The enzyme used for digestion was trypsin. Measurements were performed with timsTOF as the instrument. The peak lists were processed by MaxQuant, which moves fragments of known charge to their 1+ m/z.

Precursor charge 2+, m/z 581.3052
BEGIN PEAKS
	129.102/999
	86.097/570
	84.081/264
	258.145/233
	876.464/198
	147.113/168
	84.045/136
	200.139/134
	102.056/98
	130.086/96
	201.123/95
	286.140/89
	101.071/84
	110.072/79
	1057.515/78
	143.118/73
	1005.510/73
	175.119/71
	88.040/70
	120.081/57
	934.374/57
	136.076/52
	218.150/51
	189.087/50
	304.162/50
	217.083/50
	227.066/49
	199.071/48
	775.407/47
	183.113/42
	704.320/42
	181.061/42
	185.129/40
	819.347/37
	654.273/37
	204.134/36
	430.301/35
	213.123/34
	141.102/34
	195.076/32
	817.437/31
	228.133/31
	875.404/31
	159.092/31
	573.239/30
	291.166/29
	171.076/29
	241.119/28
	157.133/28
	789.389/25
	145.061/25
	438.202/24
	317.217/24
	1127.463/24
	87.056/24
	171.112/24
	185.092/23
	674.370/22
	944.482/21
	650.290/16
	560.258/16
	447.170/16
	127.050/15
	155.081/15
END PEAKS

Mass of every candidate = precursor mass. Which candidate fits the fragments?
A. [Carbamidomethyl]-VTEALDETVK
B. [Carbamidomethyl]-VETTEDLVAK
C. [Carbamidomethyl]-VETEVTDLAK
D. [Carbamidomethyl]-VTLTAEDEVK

B, namely [Carbamidomethyl]-VETTEDLVAK.

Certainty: probable
Ion assignments: y1 = 147.113 | y2 = 218.150 | y3 = 317.217 | y4 = 430.301 | y6 = 674.370 | y7 = 775.407 | y8 = 876.464 | y9 = 1005.510 | b2 = 286.140 | y1-NH3 = 130.086 | y2-H2O = 200.139 | y2-NH3 = 201.123 | a1 = 129.102 | a2 = 258.145 | int(VA-CO) = 143.118 | int(VA) = 171.112 | int(TTED) = 447.170 | Imm-E-H2O = 84.045 | Imm-K-NH3 = 84.081 | Imm-L/I = 86.097 | Imm-D = 88.040 | Imm-E = 102.056